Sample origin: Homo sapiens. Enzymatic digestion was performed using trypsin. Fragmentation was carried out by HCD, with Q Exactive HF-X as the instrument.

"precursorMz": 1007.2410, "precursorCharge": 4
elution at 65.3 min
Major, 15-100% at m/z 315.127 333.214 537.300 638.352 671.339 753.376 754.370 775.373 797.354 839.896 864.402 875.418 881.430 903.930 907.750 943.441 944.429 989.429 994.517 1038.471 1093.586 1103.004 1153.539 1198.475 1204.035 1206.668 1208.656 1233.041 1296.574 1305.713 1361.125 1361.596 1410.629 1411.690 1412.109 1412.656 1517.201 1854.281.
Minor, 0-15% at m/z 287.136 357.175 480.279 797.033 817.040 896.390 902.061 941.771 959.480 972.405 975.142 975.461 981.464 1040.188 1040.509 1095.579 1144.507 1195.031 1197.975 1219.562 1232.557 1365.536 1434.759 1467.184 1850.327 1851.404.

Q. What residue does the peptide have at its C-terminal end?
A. Lysine [K].

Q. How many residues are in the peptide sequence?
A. 39 residues long.

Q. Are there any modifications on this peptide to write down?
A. No, none to report.

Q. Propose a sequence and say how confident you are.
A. {"KEAAAAEPPRENGLDEAGPGDETTGQEVIVIQDTGFSVK": "firm"}

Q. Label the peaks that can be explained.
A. 287.136 [int TGQ], 315.127 [int GQE], 333.214 [y3], 357.175 [int QEV], 480.279 [y4], 537.300 [y5], 638.352 [y6], 671.339 [b7], 753.376 [y7], 775.373 [b15++], 839.896 [b16++], 864.402 [y8-NH3], 875.418 [b17++], 881.430 [y8], 903.930 [b18++], 907.750 [b27+++], 943.441 [b19-H2O++], 994.517 [y9], 1038.471 [b21++], 1093.586 [y10], 1103.004 [b22++], 1144.507 [b23-H2O++], 1153.539 [b23++], 1195.031 [b24-H2O++], 1204.035 [b24++], 1206.668 [y11], 1232.557 [b25++], 1296.574 [b26++], 1305.713 [y12], 1361.125 [b27++], 1410.629 [b28++], 1434.759 [b14], 1467.184 [b29++]

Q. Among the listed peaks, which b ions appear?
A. b7, b14, b15, b16, b17, b18, b21, b22, b23, b24, b25, b26, b27, b28 and b29.

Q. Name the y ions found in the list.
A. y3, y4, y5, y6, y7, y8, y9, y10, y11 and y12.